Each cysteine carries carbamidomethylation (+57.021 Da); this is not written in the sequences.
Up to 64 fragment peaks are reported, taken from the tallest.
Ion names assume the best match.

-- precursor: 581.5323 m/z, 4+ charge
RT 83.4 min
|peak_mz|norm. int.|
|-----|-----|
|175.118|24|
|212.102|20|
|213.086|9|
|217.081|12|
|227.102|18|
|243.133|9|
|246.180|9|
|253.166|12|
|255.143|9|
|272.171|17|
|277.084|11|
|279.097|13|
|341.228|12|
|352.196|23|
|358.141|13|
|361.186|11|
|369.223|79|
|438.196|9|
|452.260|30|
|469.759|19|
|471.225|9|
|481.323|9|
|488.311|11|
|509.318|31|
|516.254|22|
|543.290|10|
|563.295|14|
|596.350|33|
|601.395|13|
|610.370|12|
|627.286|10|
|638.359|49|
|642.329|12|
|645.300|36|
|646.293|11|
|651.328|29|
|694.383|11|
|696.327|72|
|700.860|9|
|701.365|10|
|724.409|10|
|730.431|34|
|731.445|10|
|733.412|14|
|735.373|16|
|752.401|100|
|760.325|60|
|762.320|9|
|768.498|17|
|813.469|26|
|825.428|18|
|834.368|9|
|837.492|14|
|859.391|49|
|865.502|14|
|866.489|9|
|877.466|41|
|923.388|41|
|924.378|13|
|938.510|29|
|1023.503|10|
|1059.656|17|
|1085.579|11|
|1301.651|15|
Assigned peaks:
y1+ 175.12
y2+ 272.17
y3+ 369.22
y4+ 516.25
y5+ 645.30
y6+ 760.33
y7+ 923.39
b6+ 694.38
b7+ 825.43
b8+ 938.51
b8++ 469.76
b9+ 1085.58
b9++ 543.29
b11+ 1301.65
b11++ 651.33
b12++ 700.86
y2-NH3+ 255.14
y3-NH3+ 352.20
y4-CH4SO+ 452.26
y5-H2O+ 627.29
y6-CH4SO+ 696.33
y7-CH4SO+ 859.39
b11-H2O++ 642.33
internal PEM 358.14
internal PNPE 438.20
internal PEML 471.23
b12++ isotope 701.37
Plausible peptides:
1. KKPNPEMLFTDVYDEM[Oxidation]PPR, near certain, 99%
PTMs: oxidation on M16
Elemental formula: C103H159N25O32S2
Calculated mass: 2322.1024 Da
Mass error: -1.0 ppm
Bonds covered: 12 of 18
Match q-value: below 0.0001
From protein: 2-oxoisovalerate dehydrogenase subunit alpha (MEDL_18244, A0A8S3R720)
Position in protein: 383-401
Protein's organism: Mytilus edulis
Looks chimeric with: LRAPAENIM[Oxidation]ELELVK, charge 3, m/z 581.32; its peaks: y2+ 246.18, b3+ 341.23, b5+ 509.32, b6+ 638.36, y6+ 730.43, b7+ 752.40, y7+ 877.47

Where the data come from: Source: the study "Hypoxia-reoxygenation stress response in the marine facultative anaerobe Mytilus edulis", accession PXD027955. The sample derives from Mytilus edulis. Conditions of this sample: material: digestive gland mitochondria; extract: phosphoprotein enrichment; treatment: hypoxia-reoxygenation (10 min anoxia, 15 min reoxygenation). Digestion enzyme: trypsin. These spectra were measured on Q Exactive.